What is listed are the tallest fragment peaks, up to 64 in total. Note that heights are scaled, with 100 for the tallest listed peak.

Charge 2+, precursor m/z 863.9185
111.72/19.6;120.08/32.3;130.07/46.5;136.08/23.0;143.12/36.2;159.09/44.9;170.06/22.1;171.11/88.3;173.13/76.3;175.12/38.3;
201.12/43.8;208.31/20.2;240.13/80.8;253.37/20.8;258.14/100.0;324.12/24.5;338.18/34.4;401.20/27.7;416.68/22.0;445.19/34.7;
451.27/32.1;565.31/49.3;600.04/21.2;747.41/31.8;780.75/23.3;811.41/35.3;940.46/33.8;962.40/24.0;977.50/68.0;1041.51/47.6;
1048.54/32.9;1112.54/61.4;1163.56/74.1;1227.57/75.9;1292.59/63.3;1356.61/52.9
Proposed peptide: VASLEDATEM[Oxidation]VNLYR, high, 99%
Molecular formula: C73H119N19O27S | Theoretical neutral mass: 1725.8244 Da | Precursor error: -1.1 ppm | Matched intensity: 75% | Bond coverage: 12 of 14 | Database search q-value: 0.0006 | Precursor neutral mass: 1725.822 Da | Residues whose order the peaks leave open: V1-A2, M10-V11
Assigned peaks: y1 +R = 175.12, y2 +Y = 338.18, y3 +L = 451.27, y4 +N = 565.31, y6 +M[Oxidation]V = 811.41, y7 +E = 940.46, y8 +T = 1041.51, y9 +A = 1112.54, y10 +D = 1227.57, y11 +E = 1356.61, b2 +VA = 171.11, b3 +S = 258.14, y6-CH4SO = 747.41, y8-CH4SO = 977.50, y9-CH4SO = 1048.54, y10-CH4SO = 1163.56, b3-H2O = 240.13, a2 = 143.12, internal-SL-CO = 173.13, internal-SL = 201.12, internal-ASLE = 401.20, internal-SLED = 445.19, imm Y = 136.08

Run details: Peptides were produced with trypsin as the protease. Acquisition: HCD on Q Exactive.